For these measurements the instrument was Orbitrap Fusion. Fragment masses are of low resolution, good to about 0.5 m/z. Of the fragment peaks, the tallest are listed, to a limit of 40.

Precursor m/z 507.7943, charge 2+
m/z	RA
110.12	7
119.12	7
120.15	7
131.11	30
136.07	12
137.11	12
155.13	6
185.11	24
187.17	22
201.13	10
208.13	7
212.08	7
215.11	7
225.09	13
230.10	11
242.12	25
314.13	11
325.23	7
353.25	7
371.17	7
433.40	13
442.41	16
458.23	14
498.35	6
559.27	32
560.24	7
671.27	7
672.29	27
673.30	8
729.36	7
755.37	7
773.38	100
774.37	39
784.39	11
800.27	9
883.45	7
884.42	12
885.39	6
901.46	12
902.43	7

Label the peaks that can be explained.
* 185.11 = y1 +R[+10.0083]
* 371.17 = y3 +SV
* 458.23 = y4 +S
* 230.10 = y4(2+)
* 559.27 = y5 +T
* 672.29 = y6 +L
* 773.38 = y7 +T
* 901.46 = y8 +Q
* 242.12 = b2 +IQ
* 353.25 = y3-18
* 755.37 = y7-18
* 883.45 = y8-18
* 884.42 = y8-17
* 442.41 = y8-18(2+)
* 225.09 = b2-17
* 325.23 = b3-18
* 560.24 = y5 M+1
* 673.30 = y6 M+1
* 774.37 = y7 M+1
* 885.39 = y8-17 M+1
* 902.43 = y8 M+1

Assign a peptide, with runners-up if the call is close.
IQTLTSSVR[+10.0083] [99%]

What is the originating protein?
NADPH--cytochrome P450 reductase (POR, P16435), residues 57 to 65.

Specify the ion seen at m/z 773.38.
The signal at m/z 773.38 is annotated y7: the last 7 residues (TLTSSVR), charge 1+.

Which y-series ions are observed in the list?
y1, y3, y4, y5, y6, y7 and y8.